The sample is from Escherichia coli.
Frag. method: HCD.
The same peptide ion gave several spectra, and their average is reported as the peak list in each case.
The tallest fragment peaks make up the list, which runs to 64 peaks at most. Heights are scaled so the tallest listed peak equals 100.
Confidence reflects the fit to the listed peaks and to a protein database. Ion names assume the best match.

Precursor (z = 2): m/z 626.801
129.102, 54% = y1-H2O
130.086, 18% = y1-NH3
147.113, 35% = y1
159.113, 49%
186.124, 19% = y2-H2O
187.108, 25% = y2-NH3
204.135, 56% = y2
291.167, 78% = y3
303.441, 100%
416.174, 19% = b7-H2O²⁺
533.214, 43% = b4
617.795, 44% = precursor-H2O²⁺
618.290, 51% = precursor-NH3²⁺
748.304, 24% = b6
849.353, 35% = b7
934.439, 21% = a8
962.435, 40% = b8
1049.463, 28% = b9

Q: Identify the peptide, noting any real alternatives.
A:
#1 RC(+57.02)TDSQTLSGK	99%